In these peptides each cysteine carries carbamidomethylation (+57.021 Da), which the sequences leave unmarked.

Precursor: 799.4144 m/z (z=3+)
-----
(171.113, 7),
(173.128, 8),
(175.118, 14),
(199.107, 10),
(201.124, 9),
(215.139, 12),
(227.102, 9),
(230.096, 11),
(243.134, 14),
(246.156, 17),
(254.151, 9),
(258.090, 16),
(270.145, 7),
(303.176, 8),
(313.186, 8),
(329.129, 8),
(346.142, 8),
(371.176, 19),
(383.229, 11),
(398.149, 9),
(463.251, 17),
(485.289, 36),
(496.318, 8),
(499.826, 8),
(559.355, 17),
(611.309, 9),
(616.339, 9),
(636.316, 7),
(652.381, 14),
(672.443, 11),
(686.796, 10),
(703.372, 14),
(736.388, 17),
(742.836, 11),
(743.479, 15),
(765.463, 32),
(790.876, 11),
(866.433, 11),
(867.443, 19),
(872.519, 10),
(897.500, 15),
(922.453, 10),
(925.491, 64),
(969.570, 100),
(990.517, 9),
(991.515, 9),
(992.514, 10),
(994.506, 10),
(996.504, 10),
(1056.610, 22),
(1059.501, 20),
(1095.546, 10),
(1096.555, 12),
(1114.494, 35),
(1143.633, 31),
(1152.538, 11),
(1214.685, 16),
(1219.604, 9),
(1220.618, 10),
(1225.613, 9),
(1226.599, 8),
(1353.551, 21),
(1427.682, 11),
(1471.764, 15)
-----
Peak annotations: 175.118 -> y1+; 559.355 -> y5+; 672.443 -> y6+; 743.479 -> y7+; 872.519 -> y8+; 969.570 -> y9+; 485.289 -> y9++; 1056.610 -> y10+; 1143.633 -> y11+; 1214.685 -> y12+; 1471.764 -> y14+; 736.388 -> y14++; 171.113 -> b2+; 652.381 -> b6+; 765.463 -> b7+; 383.229 -> b7++; 925.491 -> b8+; 463.251 -> b8++; 1427.682 -> b13+; 897.500 -> a8+; 173.128 -> int. TV-CO; 199.107 -> int. PE-CO; 201.124 -> int. TV; 215.139 -> int. LT; 227.102 -> int. PE; 230.096 -> int. CP-CO; 258.090 -> int. CP; 329.129 -> int. PCA; 371.176 -> int. ICP
Leading candidate: GLRPEVICPCASSPEALTVAIR
Assignment confidence: almost certain
Other candidates: none in contention
PTMs: only the fixed ones
Formula: C102H174N30O32S2
Calculated mass: 2395.2352 Da
Precursor mass error: -5.8 ppm
Explained intensity: 59%
Cleavages seen: 13 of 21
Observed mass: 2395.221 Da
Residues whose order the peaks leave open: G1-L2, R3-V6, P9-C10, T18-I21

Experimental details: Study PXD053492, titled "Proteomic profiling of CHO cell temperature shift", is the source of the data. The biological source of the sample is Cricetulus griseus. Experimental condition: strain: CHO-K1 (monoclonal antibody producing); material: cells; medium: SFM-II; treatment: 37 °C (no shift). Protease used: trypsin. MS/MS on Orbitrap Eclipse, fragmentation by HCD.